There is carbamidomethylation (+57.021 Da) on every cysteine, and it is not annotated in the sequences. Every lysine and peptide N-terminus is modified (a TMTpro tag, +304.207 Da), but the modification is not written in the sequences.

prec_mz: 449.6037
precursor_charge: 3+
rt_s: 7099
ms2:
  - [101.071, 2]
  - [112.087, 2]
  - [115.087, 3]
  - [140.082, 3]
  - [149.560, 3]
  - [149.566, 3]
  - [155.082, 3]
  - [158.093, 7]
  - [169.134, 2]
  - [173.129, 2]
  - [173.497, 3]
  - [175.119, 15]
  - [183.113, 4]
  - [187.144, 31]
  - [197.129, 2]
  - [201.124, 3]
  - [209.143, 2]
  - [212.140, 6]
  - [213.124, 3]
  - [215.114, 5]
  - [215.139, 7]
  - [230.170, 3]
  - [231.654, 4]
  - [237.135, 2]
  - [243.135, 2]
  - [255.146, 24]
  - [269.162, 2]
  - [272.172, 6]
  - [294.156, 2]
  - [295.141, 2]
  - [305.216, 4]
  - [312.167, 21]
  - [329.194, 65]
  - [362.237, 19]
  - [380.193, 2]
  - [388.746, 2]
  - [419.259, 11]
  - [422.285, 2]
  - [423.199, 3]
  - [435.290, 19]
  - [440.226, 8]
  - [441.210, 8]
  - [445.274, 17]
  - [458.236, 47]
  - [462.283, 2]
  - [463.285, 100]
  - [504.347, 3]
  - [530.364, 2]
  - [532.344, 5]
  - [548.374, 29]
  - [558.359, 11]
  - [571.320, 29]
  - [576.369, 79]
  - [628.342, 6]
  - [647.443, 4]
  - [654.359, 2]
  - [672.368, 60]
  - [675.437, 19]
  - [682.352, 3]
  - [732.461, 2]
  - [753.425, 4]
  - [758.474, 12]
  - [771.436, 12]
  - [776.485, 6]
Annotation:
mz,ion
175.12,y(1) +R
272.17,y(2) +P
329.19,y(3) +G
458.24,y(4) +E
571.32,y(5) +I
672.37,y(6) +T
771.44,y(7) +V
362.24,b(1) +G
463.29,b(2) +T
576.37,b(3) +I
675.44,b(4) +V
776.49,b(5) +T
158.09,y(1)-17
255.15,y(2)-17
312.17,y(3)-17
440.23,y(4)-18
441.21,y(4)-17
654.36,y(6)-18
753.43,y(7)-18
445.27,b(2)-18
558.36,b(3)-18
758.47,b(5)-18
435.29,a(2)
548.37,a(3)
647.44,a(4)
155.08,GP internal
173.13,VT-28 internal
183.11,VT-18 internal
187.14,TI-28 internal
197.13,TI-18 internal
201.12,VT internal
215.14,TI internal
243.14,IE internal
112.09,Imm-R-17
305.22,intact tag
Possible sequences:
- GTIVTIEGPR: high
Modifications: only the fixed ones; Formula: C53[13C]7H104N14[15N]2O18; Precursor mass error: +0.2 ppm; Cleavages seen: 9 of 9; Organism: Mus musculus; Observed mass: 1345.789 Da

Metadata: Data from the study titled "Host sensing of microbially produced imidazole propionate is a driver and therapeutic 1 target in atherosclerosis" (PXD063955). In terms of species, the sample is from Mus musculus. Cleaved with trypsin. Recorded with HCD fragmentation (instrument: Orbitrap Fusion).